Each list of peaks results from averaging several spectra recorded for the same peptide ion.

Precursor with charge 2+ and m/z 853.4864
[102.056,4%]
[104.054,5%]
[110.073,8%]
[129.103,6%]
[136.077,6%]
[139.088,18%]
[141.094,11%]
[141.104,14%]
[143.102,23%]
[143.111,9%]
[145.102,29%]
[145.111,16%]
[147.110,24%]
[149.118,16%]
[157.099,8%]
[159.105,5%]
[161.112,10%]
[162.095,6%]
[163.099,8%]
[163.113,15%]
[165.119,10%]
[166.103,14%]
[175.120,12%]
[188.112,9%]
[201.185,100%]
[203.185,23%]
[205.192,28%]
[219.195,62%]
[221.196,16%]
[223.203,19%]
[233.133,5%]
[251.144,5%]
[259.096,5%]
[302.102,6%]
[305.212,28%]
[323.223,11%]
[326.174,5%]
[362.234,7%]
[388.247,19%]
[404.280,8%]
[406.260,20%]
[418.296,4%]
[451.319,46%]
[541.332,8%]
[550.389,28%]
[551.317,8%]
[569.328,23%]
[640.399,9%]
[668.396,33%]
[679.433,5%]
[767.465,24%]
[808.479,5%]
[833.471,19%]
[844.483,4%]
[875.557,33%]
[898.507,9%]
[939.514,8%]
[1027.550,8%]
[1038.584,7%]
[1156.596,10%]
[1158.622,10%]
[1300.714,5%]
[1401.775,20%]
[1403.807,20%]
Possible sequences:
#1 (itraq8)-TYVVMEEVK(itraq8), near certain, 99%
Order not fixed by the main ion series: none
Peak assignments:
| m/z | ion |
|---|---|
| 102.056 | imm. E |
| 104.054 | imm. M |
| 136.077 | imm. Y |
| 305.212 | cleaved tag |
| 406.260 | b1 |
| 451.319 | y1 |
| 541.332 | a2 |
| 550.389 | y2 |
| 551.317 | b2-18 |
| 569.328 | b2 |
| 640.399 | a3 |
| 668.396 | b3 |
| 679.433 | y3 |
| 767.465 | b4 |
| 808.479 | y4 |
| 844.483 | parent-18^2 |
| 898.507 | b5 |
| 939.514 | y5 |
| 1027.550 | b6 |
| 1038.584 | y6 |
| 1156.596 | b7 |
| 1300.714 | y8 |

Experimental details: This sample is of Escherichia coli origin. Fragmentation type: HCD.